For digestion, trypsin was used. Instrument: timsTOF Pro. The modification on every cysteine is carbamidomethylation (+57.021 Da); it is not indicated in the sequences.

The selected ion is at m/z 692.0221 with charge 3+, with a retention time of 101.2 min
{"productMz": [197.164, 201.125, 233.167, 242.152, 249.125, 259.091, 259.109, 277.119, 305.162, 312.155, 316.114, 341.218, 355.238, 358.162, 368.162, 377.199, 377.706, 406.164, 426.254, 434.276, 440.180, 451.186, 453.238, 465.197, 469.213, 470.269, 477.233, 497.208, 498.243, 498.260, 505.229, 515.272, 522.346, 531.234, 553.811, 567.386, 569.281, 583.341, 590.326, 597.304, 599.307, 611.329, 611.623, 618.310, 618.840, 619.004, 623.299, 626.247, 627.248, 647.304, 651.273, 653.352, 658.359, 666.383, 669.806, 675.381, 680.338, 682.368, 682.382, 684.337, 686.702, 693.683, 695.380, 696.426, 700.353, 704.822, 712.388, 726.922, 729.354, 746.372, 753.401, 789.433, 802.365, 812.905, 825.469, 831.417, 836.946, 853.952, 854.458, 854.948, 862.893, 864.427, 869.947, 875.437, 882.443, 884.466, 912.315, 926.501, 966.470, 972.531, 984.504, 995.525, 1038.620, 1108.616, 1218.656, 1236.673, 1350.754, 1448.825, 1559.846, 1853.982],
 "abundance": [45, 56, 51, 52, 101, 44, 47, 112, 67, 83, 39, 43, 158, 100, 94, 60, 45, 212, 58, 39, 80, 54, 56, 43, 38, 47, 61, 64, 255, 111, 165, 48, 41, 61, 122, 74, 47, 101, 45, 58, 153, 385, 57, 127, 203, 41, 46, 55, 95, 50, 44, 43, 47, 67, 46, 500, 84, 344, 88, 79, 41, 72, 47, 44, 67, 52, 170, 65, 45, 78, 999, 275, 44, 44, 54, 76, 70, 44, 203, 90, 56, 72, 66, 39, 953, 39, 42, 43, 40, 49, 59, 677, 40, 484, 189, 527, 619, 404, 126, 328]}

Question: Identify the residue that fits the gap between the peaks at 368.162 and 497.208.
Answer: The distance between the peaks is 129.046, which fits the residue mass of glutamate (E), 129.043.

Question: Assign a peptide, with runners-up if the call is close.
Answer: GYFEEVIQLLEAALGHER (prob. 99%)

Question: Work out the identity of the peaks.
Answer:
242.152: internal IQ
249.125: internal FE-CO
259.091: internal EE
259.109: internal FE-H2O
277.119: internal FE
341.218: internal VIQ
355.238: internal IQL
358.162: internal EEV
368.162: b3+
377.199: y7++
406.164: internal FEE
440.180: internal YFE
497.208: b4+
498.243: y4+
498.260: y9++
505.229: internal FEEV
611.329: y5+
618.840: y11++
626.247: b5+
666.383: y12-H2O++
675.381: y12++
682.368: y6+
753.401: y7+
789.433: y14++
853.952: y15++
864.427: y8-H2O+
882.443: y8+
966.470: b8+
995.525: y9+
1108.616: y10+
1218.656: y11-H2O+
1236.673: y11+
1448.825: y13+
1559.846: y14-H2O+
1853.982: y16+

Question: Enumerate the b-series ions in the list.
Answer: b3, b4, b5 and b8.